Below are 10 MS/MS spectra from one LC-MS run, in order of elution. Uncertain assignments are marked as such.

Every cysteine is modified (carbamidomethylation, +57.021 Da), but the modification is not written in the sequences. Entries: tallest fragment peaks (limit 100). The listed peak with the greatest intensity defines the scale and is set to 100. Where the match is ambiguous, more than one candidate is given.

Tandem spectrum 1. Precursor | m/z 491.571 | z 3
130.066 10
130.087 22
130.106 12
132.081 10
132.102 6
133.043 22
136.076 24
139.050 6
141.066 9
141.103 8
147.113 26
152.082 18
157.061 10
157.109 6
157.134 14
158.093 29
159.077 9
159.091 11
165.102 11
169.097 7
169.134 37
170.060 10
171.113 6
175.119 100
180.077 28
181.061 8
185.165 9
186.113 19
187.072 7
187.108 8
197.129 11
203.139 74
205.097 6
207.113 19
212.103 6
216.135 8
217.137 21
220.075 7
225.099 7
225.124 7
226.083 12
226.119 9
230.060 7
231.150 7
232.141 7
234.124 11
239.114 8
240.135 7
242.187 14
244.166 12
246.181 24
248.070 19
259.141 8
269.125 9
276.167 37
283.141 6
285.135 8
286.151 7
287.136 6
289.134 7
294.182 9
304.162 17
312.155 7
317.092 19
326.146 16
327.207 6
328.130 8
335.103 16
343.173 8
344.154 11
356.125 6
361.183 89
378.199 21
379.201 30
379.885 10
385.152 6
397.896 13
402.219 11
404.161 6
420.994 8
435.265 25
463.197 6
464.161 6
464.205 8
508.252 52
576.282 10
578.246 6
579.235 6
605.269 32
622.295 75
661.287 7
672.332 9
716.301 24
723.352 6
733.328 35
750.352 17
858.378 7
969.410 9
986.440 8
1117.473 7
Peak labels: y1 +R = 175.119, y2 +E = 304.162, y3 +G = 361.183, y4 +F = 508.252, y5 +N = 622.295, y6 +Q = 750.352, b2 +LK = 242.187, b3 +C = 402.219, b5 +SS = 576.282, b6 +F = 723.352, y1-H2O = 157.109, y1-NH3 = 158.093, y2-H2O = 286.151, y2-NH3 = 287.136, y3-H2O = 343.173, y3-NH3 = 344.154, y5-NH3 = 605.269, y6-NH3 = 733.328, internal CSS-H2O = 317.092, internal CSS = 335.103, internal KCSS = 463.197, Imm-C(cam) = 133.043
Putative IDs: {"LKCSSFQNFGER": "99%"}
Observed mass: 1471.691 Da | Order taken from the database: L1-K2

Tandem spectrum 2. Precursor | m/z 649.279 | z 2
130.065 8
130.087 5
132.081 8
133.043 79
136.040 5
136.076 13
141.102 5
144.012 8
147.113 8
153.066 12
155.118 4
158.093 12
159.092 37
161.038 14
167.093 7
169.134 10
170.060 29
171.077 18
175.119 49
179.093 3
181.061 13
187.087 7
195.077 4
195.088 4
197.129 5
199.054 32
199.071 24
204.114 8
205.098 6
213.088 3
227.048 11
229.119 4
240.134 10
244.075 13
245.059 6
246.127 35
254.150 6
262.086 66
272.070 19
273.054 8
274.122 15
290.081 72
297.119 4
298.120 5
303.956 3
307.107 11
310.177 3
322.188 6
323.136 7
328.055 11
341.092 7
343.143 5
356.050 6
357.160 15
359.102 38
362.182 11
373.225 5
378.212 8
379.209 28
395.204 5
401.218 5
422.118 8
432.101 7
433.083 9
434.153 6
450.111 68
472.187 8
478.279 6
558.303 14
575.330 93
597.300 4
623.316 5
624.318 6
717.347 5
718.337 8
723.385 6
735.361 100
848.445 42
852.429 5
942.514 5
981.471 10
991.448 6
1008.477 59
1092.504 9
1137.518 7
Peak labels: y1 +R = 175.119, y2 +F = 322.188, y3 +G = 379.209, y4 +V = 478.279, y5 +P = 575.330, y6 +C = 735.361, y7 +I = 848.445, y8 +C = 1008.477, y9 +E = 1137.518, b2 +CE = 290.081, b3 +C = 450.111, y1-NH3 = 158.093, y3-NH3 = 362.182, y5-NH3 = 558.303, y6-NH3 = 718.337, y8-NH3 = 991.448, b2-H2O = 272.070, b3-H2O = 432.101, a1 = 133.043, a2 = 262.086, a3 = 422.118, internal PV-CO = 169.134, internal PV = 197.129, internal GF = 205.098, internal CI-CO = 246.127, internal PVG = 254.150, internal CI = 274.122, internal CPV = 357.160, internal PVGF = 401.218, internal CIC = 434.153
Putative IDs: {"CECICPVGFR": "99%"}
Observed mass: 1296.543 Da | Order taken from the database: none

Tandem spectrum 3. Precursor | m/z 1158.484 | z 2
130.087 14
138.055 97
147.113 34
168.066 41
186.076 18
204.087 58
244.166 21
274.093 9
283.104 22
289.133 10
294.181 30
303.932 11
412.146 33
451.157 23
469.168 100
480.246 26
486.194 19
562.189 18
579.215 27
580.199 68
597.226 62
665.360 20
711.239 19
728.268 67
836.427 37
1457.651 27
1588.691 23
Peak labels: y1 +K = 147.113, y2 +F = 294.181, y4 +GE = 480.246, y6 +GK = 665.360, y8 +GN = 836.427, y13 = 1457.651, y14 +M = 1588.691, b4 = 412.146, b5 +G = 469.168, b6 +Q = 597.226, b7 +M = 728.268, y1-NH3 = 130.087, b5-H2O = 451.157, b6-H2O = 579.215, b6-NH3 = 580.199, b7-NH3 = 711.239
Putative IDs: {"[-17.0265]-QGENGQMMSCTCLGNGKGEFK": "99%"}
Observed mass: 2314.953 Da | Order taken from the database: Q1-N4, S9-L13, G14-N15, G16-K17, G18-E19

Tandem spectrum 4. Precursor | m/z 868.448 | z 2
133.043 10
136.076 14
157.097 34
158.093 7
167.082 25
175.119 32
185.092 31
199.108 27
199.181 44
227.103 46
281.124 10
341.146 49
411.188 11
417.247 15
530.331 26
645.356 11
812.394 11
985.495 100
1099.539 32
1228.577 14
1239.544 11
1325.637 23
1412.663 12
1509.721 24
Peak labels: y1 +R = 175.119, y3 +LE = 417.247, y4 +I = 530.331, y5 +D = 645.356, y8 +PNE = 985.495, y9 +N = 1099.539, y10 +E = 1228.577, y11 +P = 1325.637, y12 +S = 1412.663, y13 +P = 1509.721, y1-NH3 = 158.093, a2 = 199.181, internal PS-CO = 157.097, internal PS-H2O = 167.082, internal PS = 185.092, internal PE-CO = 199.108, internal PE = 227.103, internal PEN = 341.146, internal PSPE = 411.188
Putative IDs: {"IIPSPENPNEDILER": "99%"}
Observed mass: 1734.881 Da | Order taken from the database: P8-E10, L13-E14

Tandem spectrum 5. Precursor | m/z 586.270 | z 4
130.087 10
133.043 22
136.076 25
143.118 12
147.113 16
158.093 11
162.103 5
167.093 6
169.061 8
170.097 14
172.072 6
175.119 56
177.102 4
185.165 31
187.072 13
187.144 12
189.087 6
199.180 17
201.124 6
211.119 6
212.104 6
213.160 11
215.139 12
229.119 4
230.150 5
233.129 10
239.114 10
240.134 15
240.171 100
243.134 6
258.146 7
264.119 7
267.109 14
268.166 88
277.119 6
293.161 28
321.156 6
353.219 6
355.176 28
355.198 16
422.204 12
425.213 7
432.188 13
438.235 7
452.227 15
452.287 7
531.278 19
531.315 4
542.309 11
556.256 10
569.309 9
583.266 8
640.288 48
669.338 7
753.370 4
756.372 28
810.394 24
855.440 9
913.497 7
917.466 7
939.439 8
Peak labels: y1 +R = 175.119, y3 +NY = 452.227, y4 +M = 583.266, y5 +G = 640.288, y6 +L = 753.370, y7 +G = 810.394, y8 +E = 939.439, b2 +EK = 258.146, y1-NH3 = 158.093, y2-NH3 = 321.156, b2-H2O = 240.134, b3-H2O = 353.219, b4-H2O = 452.287, a2 = 230.150, Imm-C(cam) = 133.043, Imm-Y = 136.076
Putative IDs: {"EKLVECLEGNCAEGLGMNYR": "90%"}
Observed mass: 2341.051 Da | Order taken from the database: E1-K2, L3-A12, N18-Y19
Likely interfering peptide: EGMVSIMSYR, charge 2, m/z 586.78; its peaks: b2 = 187.072, y3 = 425.213, y4 = 556.256, y5 = 669.338, y6 = 756.372, y7 = 855.440

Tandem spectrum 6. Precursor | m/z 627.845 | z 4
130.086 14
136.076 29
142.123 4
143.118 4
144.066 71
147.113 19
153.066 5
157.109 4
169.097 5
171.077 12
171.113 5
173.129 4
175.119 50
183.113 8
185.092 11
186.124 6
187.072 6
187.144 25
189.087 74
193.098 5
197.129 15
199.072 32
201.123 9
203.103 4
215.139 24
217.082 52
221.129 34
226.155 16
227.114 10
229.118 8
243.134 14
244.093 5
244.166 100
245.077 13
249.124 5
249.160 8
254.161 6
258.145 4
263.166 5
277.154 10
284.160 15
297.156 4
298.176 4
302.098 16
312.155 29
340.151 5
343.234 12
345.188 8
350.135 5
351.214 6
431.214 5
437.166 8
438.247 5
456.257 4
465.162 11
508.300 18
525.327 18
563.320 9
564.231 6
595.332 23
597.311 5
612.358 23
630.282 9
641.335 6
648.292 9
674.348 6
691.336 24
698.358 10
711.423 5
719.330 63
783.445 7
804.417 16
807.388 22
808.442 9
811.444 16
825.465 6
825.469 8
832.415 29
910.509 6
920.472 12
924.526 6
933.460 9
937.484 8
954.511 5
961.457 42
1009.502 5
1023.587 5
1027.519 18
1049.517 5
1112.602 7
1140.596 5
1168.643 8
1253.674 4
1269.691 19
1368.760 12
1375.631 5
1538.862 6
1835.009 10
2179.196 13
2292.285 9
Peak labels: y1 +R = 175.119, y4 +PPR = 525.327, y4++ = 263.166, y5 +S = 612.358, y6 +V = 711.423, y7 +N = 825.469, y8 +E = 954.511, y10 +TL = 1168.643, y11 +T = 1269.691, y12 +V = 1368.760, y14 +GI = 1538.862, y17 +PAQ = 1835.009, y20 +TSR = 2179.196, y21 +L = 2292.285, b2 +DT = 217.082, b4 +LT = 431.214, b6 +SR = 674.348, b10 = 1027.519, b11 +I = 1140.596, y1-H2O = 157.109, y4-NH3 = 508.300, y5-NH3 = 595.332, y7-NH3 = 808.442, y8-NH3 = 937.484, b2-H2O = 199.072, b3-H2O = 312.155, b10-H2O = 1009.502, a2 = 189.087, a11 = 1112.602, internal VSP = 284.160, internal PAQ = 297.156, internal TSR = 345.188, internal PPR = 351.214, internal SPPR = 438.247
Putative IDs: {"DTLTSRPAQGIVTTLENVSPPRR": "99%"}
Observed mass: 2507.351 Da | Order taken from the database: D1-T2, S5-R6, P7-Q9, T14-L15, P20-R22
Likely interfering peptide: RPCFSALELDEGYVPK, charge 3, m/z 627.65; its peaks: y1 = 147.113, y2 = 244.166, b2 = 254.161, y3 = 343.234, y5 = 563.320, b5 = 648.292, b6 = 719.330, y7 = 807.388, b7 = 832.415, y8 = 920.472, b8 = 961.457, y9 = 1049.517, b12 = 1375.631

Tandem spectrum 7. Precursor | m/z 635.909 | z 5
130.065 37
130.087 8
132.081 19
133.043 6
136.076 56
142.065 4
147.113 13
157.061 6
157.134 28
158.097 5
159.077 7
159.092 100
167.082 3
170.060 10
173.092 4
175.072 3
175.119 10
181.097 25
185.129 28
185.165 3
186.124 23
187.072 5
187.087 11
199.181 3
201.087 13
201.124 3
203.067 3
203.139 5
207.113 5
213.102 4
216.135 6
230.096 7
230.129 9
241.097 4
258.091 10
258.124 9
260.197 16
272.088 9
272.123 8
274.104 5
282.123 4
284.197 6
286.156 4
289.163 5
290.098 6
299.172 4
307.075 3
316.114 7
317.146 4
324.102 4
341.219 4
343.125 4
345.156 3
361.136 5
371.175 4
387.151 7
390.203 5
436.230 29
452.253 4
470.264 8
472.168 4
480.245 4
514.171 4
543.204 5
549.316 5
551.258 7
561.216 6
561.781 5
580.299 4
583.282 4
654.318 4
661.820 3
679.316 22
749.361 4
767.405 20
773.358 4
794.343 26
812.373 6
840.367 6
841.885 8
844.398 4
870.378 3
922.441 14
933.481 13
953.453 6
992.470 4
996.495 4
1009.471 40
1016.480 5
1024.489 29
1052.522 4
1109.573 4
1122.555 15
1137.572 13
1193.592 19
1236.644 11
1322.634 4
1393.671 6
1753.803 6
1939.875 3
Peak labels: y1 +R = 175.119, y2 +N = 289.163, y3 +F = 436.230, y4 +D = 551.258, y5 +Q = 679.316, y6 +D = 794.343, y7 +K = 922.441, y8 +S = 1009.471, y9 +L = 1122.555, y9++ = 561.781, y10 +A = 1193.592, y11 +E = 1322.634, y11++ = 661.820, y12 +A = 1393.671, y15++ +SSD = 841.885, y16 +A = 1753.803, y17 +W = 1939.875, b2 +LA = 185.129, b3 +V = 284.197, b8 = 767.405, b10 +PC = 1024.489, b11 +L = 1137.572, b12 +V = 1236.644, a2 = 157.134, a10 = 996.495, a11 = 1109.573, internal SS-H2O = 157.061, internal AS = 159.077, internal AE-CO = 173.092, internal SS = 175.072, internal DA = 187.072, internal AE = 201.087, internal VT = 201.124, internal SD = 203.067, internal SK = 216.135, internal PC-CO = 230.096, internal WA-CO = 230.129, internal PC = 258.091, internal WA = 258.124, internal SSD-H2O = 272.088, internal AEA = 272.123, internal SDA = 274.104, internal VW = 286.156, internal SSD = 290.098, internal DAE = 316.114, internal WAS = 345.156, internal ASSD = 361.136, internal PCL = 371.175, internal DAEA = 387.151, Imm-C(cam) = 133.043, Imm-W = 159.092
Putative IDs: {"LAVTTHGSPCLVWASSDAEALSKDQDFNR": "99%"}
Observed mass: 3174.509 Da | Order taken from the database: L1-A2, T4-S8, P9-C10, S15-D17

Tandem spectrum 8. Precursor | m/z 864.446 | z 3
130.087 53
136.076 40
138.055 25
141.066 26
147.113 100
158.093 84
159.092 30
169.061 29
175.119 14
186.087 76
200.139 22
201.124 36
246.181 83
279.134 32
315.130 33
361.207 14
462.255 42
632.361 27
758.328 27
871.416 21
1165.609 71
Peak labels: y1 +K = 147.113, y2 +V = 246.181, y3 +D = 361.207, y4 +T = 462.255, y6 +GI = 632.361, y11 = 1165.609, b2 +NA = 186.087, b3 +E = 315.130, b7 = 758.328, b8 +I = 871.416, y1-NH3 = 130.087, b2-NH3 = 169.061, a2 = 158.093, internal KA = 200.139
Putative IDs: {"NAEEDKAIQEVAKGDTFLGITDVK": "90%"}
Observed mass: 2590.316 Da | Order taken from the database: N1-A2, E4-A7, Q9-K13, G14-L18, G19-I20

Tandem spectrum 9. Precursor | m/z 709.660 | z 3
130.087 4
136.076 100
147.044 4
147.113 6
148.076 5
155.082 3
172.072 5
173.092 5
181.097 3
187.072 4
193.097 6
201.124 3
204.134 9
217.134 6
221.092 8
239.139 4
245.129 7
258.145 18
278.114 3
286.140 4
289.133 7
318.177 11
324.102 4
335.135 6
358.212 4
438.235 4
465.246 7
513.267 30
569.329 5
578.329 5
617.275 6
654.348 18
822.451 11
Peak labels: y1 +K = 147.113, y2 +G = 204.134, y3 +N = 318.177, y4 +F = 465.246, y5 +L = 578.329, y7 +PF = 822.451, b2 +YG = 221.092, b3 +N = 335.135, y1-NH3 = 130.087, a2 = 193.097, internal GN = 172.072, internal AD = 187.072, internal FP-CO = 217.134, internal FP = 245.129, internal CK = 289.133, internal YC = 324.102, internal PFL = 358.212, Imm-Y = 136.076
Putative IDs: {"YGNADGEYCKFPFLFNGK": "90%"}
Observed mass: 2125.958 Da | Order taken from the database: Y1-G2, A4-F11, P12-F13

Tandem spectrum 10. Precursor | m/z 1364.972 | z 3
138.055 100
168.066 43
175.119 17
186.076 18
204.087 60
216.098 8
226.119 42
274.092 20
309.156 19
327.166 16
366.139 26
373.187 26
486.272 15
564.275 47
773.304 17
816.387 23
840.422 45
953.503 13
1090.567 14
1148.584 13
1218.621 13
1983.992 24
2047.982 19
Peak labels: y1 +R = 175.119, y6 = 564.275, y8 +YI = 840.422, y9 +I = 953.503, y10 +H = 1090.567, y12 +AG = 1218.621, y20 = 2047.982, y20-CH4SO = 1983.992, b9-H2O = 773.304, internal GGT = 216.098, internal PTQ-H2O = 309.156, internal PTQ = 327.166, internal PQF = 373.187, internal PQFI = 486.272
Putative IDs: {"DTSSGGTGQPQFISQDWPGVPTQVDAAM[+15.9949]AGHIYISGSASR": "60%"}
Observed mass: 4091.894 Da

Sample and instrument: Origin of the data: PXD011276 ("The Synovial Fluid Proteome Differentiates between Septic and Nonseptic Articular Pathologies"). This one is from Equus caballus. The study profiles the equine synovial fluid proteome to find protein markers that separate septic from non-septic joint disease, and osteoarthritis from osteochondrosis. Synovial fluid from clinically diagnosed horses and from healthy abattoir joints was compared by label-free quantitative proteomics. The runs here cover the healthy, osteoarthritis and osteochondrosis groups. Experimental condition: material: synovial fluid; health: osteochondrosis; extract: ProteoMiner low-abundance protein enrichment, on-bead tryptic digest. Proteins were digested with trypsin. The peptides were measured on Q Exactive.